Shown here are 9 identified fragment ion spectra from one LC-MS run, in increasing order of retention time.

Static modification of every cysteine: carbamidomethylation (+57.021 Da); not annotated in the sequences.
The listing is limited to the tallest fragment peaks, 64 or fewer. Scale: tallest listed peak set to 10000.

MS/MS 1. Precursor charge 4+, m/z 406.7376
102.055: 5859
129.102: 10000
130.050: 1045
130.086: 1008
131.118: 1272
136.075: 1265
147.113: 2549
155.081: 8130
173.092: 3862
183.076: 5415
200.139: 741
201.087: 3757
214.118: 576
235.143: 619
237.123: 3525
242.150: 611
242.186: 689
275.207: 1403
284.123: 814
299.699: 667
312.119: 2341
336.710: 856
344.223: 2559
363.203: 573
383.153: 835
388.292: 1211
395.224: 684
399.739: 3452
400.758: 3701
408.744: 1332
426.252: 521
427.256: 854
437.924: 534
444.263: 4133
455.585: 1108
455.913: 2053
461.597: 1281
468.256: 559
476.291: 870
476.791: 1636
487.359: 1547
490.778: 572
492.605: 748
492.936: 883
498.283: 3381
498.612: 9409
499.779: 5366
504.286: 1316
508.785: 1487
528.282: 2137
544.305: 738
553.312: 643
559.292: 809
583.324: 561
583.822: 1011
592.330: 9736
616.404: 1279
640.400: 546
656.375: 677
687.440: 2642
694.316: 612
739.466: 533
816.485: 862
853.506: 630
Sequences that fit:
1. LQAKPNGDDRLLRK (fairly high)
Bond coverage: 6 of 13
Neutral mass: 1622.921 Da
Fragment ions: 129.102 = y1-H2O; 130.086 = y1-NH3; 147.113 = y1; 200.139 = y3-NH3^2; 242.150 = b2; 395.224 = y10^3; 400.758 = y6^2; 437.924 = y11^3; 461.597 = y12^3; 504.286 = y13^3; 583.324 = y10-H2O^2; 583.822 = y10-NH3^2; 592.330 = y10^2; 656.375 = y11^2
Probably mixed in: EAEAEAEVIKK, charge 3, m/z 406.22; its peaks: 201.087 = b2; 275.207 = y2; 388.292 = y3; 487.359 = y4; 616.404 = y5; 687.440 = y6; 816.485 = y7

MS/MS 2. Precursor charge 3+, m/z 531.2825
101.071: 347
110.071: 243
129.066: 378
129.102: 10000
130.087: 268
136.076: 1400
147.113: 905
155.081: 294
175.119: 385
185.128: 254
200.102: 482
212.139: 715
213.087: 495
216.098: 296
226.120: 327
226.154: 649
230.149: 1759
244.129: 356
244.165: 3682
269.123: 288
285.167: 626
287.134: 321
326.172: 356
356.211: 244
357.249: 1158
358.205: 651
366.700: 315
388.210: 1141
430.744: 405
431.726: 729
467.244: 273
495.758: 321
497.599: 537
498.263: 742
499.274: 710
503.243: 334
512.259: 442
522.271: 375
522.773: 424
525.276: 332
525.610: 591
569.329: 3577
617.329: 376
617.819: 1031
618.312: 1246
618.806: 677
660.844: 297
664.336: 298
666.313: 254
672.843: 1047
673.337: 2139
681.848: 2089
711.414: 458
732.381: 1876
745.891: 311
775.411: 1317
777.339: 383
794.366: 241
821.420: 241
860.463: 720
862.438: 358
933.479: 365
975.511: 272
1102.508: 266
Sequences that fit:
1. TKQSTADKYPDLPK (high)
Bond coverage: 10 of 13
Neutral mass: 1590.826 Da
Fragment ions: 101.071 = immonium Q; 129.102 = y1-H2O; 130.087 = y1-NH3; 136.076 = immonium Y; 147.113 = y1; 212.139 = b2-H2O; 213.087 = PD internal; 216.098 = QS internal; 226.154 = y2-H2O; 230.149 = b2; 244.129 = DK internal; 244.165 = y2; 285.167 = y5^2; 326.172 = PDL internal; 357.249 = y3; 358.205 = b3; 366.700 = y6^2; 430.744 = y7^2; 497.599 = y13^3; 512.259 = b9^2; 525.276 = prec-H2O^3; 525.610 = prec-NH3^3; 569.329 = y5; 617.329 = b6; 617.819 = y11^2; 672.843 = y12-H2O^2; 673.337 = y12-NH3^2; 681.848 = y12^2; 732.381 = y6; 745.891 = y13^2; 975.511 = y8

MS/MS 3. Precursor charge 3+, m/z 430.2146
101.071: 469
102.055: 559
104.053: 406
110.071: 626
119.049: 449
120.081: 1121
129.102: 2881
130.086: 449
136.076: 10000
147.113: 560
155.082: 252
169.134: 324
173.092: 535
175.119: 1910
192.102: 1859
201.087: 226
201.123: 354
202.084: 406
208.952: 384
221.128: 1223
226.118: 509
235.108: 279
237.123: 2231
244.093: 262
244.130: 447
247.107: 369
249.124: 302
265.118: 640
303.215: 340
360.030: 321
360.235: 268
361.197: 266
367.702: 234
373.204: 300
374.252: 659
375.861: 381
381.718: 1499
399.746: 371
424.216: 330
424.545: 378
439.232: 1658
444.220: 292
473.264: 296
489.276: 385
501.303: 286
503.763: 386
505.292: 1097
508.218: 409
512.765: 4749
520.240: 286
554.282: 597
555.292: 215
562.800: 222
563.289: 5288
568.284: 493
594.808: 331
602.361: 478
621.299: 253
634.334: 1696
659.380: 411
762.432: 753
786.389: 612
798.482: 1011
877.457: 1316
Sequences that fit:
1. YTFDKEMAKR (high)
Bond coverage: 9 of 9
Neutral mass: 1287.622 Da
Fragment ions: 102.055 = immonium E; 104.053 = immonium M; 120.081 = immonium F; 136.076 = immonium Y; 175.119 = y1; 221.128 = TF-CO internal; 237.123 = a2; 244.130 = DK internal; 247.107 = b2-H2O; 249.124 = TF internal; 265.118 = b2; 303.215 = y2; 373.204 = y6-NH3^2; 374.252 = y3; 375.861 = y9^3; 381.718 = y6^2; 424.216 = prec-H2O^3; 424.545 = prec-NH3^3; 439.232 = y7^2; 503.763 = y8-H2O^2; 505.292 = y4; 512.765 = y8^2; 520.240 = FDKE internal; 554.282 = y9-H2O^2; 563.289 = y9^2; 634.334 = y5; 762.432 = y6; 877.457 = y7

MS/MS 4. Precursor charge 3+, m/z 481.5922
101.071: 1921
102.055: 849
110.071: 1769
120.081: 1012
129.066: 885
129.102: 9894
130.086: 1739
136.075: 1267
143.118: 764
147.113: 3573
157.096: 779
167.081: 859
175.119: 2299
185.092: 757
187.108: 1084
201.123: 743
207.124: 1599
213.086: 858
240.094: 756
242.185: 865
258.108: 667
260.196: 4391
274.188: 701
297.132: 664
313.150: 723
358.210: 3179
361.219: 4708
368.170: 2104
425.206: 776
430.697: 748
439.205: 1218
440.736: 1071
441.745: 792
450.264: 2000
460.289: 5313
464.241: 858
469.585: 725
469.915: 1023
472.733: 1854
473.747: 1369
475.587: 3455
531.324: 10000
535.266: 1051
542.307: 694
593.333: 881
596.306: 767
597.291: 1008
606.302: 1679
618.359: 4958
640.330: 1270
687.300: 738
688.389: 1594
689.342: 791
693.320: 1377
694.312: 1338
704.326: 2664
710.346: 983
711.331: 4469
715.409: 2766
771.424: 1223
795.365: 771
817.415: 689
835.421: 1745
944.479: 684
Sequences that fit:
1. QELKDNPSAVSVR (high)
Bond coverage: 9 of 12
Neutral mass: 1441.755 Da
Fragment ions: 101.071 = a1; 102.055 = immonium E; 157.096 = PS-CO internal; 167.081 = PS-H2O internal; 175.119 = y1; 185.092 = PS internal; 187.108 = VS internal; 242.185 = LK internal; 258.108 = b2; 274.188 = y2; 358.210 = y7^2; 361.219 = y3; 460.289 = y4; 475.587 = prec-H2O^3; 531.324 = y5; 593.333 = y11^2; 596.306 = b5-H2O; 597.291 = b5-NH3; 618.359 = y6; 710.346 = b6-H2O; 711.331 = b6-NH3; 715.409 = y7; 944.479 = y9
Probably mixed in: KM(ox)LAEDLK, charge 2, m/z 482.26; its peaks: 147.113 = y1; 260.196 = y2; 688.389 = y6; 704.326 = b6; 817.415 = b7; 835.421 = y7

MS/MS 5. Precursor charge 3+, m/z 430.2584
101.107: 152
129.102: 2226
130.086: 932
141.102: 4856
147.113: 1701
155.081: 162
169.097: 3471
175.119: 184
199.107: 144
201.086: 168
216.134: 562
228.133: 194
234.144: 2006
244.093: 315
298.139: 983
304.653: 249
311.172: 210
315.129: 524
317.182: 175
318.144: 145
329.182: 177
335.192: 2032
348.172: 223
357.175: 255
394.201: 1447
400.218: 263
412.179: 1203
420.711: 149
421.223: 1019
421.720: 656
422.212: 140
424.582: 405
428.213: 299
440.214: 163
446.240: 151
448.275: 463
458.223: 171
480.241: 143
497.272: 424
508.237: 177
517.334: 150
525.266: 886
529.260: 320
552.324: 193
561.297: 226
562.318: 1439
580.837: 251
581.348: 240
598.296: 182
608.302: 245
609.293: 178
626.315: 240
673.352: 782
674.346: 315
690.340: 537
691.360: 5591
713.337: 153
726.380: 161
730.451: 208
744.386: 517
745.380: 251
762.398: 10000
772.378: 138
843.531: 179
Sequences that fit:
1. KGPYINVKLEK (fairly high)
Bond coverage: 6 of 10
Neutral mass: 1287.753 Da
Fragment ions: 101.107 = a1; 129.102 = y1-H2O; 130.086 = y1-NH3; 147.113 = y1; 169.097 = b2-NH3; 424.582 = prec-NH3^3; 446.240 = b4; 517.334 = y4; 552.324 = y9^2; 580.837 = y10^2; 730.451 = y6; 843.531 = y7

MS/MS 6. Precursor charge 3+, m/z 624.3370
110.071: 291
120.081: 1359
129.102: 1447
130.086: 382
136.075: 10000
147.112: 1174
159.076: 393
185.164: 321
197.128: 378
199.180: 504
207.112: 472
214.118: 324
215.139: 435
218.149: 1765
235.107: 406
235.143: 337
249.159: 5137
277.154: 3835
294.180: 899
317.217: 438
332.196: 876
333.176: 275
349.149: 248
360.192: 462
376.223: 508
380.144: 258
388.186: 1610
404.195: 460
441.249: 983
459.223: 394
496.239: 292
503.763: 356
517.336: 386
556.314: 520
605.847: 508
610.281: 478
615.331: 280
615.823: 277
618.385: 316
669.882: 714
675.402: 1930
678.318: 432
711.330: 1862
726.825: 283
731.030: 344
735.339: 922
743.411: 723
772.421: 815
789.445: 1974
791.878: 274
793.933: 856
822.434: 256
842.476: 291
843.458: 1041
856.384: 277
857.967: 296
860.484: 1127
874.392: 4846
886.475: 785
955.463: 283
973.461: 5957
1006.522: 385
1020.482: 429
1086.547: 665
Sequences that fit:
1. VGGATFQVPTEIRPDRK (fairly high)
Bond coverage: 9 of 16
Neutral mass: 1869.989 Da
Fragment ions: 120.081 = immonium F; 129.102 = a2; 130.086 = y1-NH3; 147.112 = y1; 214.118 = b3; 556.314 = y9^2; 605.847 = y10^2; 669.882 = y11^2; 743.411 = y12^2; 793.933 = y13^2; 857.967 = y15^2; 886.475 = y16^2
Probably mixed in: YLVYTNYDAK, charge 2, m/z 625.31; its peaks: 218.149 = y2; 277.154 = b2; 333.176 = y3; 376.223 = b3; 496.239 = y4; 610.281 = y5; 711.330 = y6; 874.392 = y7; 973.461 = y8; 1086.547 = y9

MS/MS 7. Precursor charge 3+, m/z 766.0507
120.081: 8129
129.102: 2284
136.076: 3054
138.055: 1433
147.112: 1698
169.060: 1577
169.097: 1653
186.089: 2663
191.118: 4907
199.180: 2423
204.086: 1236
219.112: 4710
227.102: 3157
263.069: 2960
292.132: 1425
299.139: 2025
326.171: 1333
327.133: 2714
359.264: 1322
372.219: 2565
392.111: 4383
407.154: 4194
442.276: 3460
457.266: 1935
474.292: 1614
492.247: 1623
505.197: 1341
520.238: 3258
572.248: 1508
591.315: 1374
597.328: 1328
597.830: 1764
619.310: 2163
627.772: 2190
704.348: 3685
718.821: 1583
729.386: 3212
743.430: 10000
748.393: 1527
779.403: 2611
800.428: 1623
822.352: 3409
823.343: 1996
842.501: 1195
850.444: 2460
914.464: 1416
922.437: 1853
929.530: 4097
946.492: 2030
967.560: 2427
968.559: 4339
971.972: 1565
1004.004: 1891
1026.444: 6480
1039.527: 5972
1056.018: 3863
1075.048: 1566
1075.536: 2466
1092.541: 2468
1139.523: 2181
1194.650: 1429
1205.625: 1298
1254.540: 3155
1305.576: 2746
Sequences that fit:
1. FAADYERESGQISVPEIKEK (high)
Bond coverage: 9 of 19
Neutral mass: 2295.130 Da
Fragment ions: 120.081 = immonium F; 129.102 = y1-H2O; 136.076 = immonium Y; 147.112 = y1; 191.118 = a2; 219.112 = b2; 326.171 = VPE internal; 372.219 = y6^2; 597.328 = PEIKE internal; 627.772 = b11^2; 718.821 = b13-H2O^2; 743.430 = y6; 842.501 = y7; 929.530 = y8; 946.492 = y16^2; 1004.004 = y17^2; 1039.527 = y18^2; 1075.048 = y19^2; 1254.540 = b11
Probably mixed in: M(ox)DELGFGNCTNTR, charge 2, m/z 765.82; its peaks: 263.069 = b2; 392.111 = b3; 505.197 = b4; 822.352 = y7; 1026.444 = y9; 1139.523 = y10

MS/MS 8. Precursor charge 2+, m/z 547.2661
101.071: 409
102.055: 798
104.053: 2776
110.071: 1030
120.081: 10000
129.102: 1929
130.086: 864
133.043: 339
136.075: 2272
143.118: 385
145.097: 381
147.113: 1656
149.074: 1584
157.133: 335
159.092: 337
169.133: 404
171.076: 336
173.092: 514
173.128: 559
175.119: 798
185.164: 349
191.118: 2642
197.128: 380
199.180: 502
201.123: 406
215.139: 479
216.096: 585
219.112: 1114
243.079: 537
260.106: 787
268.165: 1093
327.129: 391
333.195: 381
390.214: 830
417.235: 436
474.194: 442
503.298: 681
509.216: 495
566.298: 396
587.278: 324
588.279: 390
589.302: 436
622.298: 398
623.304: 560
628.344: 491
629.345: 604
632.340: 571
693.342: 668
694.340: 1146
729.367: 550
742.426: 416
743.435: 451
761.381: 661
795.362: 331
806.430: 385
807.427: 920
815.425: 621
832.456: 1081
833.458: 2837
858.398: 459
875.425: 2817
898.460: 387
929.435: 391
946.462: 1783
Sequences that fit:
1. FANEELGWK (high)
Bond coverage: 8 of 8
Neutral mass: 1092.518 Da
Fragment ions: 102.055 = immonium E; 120.081 = immonium F; 129.102 = y1-H2O; 130.086 = y1-NH3; 147.113 = y1; 159.092 = immonium W; 191.118 = a2; 219.112 = b2; 333.195 = y2; 390.214 = y3; 503.298 = y4; 632.340 = y5; 761.381 = y6; 858.398 = y7-NH3; 875.425 = y7; 929.435 = y8-NH3; 946.462 = y8

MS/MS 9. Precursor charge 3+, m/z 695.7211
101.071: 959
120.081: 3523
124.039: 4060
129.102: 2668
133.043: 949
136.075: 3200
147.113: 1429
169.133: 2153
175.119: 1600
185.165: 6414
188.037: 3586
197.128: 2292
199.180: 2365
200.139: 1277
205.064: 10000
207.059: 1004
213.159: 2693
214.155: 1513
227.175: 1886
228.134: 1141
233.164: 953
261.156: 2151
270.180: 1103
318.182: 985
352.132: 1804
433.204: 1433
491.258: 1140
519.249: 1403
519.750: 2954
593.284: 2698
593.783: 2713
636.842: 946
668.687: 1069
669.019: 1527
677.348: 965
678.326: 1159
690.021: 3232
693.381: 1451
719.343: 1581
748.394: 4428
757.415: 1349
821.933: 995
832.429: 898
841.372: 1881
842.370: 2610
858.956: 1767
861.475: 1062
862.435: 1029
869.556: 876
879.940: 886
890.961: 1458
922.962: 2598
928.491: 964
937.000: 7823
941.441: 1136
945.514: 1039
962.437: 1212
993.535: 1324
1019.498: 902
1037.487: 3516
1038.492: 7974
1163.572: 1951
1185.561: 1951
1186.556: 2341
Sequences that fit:
1. VLGVIRPTVECIGSITQSR (fairly high)
Bond coverage: 8 of 18
Neutral mass: 2084.141 Da
Fragment ions: 101.071 = immonium Q; 133.043 = immonium C(cam); 175.119 = y1; 185.165 = a2; 213.159 = b2; 270.180 = b3; 491.258 = y4; 748.394 = y7; 858.956 = y15^2; 861.475 = y8; 928.491 = y17-NH3^2; 937.000 = y17^2; 993.535 = y18^2

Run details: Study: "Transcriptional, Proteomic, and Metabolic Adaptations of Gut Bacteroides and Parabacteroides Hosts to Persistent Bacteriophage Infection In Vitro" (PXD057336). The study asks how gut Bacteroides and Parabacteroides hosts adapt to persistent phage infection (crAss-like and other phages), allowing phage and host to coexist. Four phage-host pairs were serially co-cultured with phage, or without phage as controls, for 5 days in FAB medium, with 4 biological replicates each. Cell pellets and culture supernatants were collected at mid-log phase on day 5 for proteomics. For digestion, trypsin was used. Acquisition: HCD on Orbitrap Exploris 480.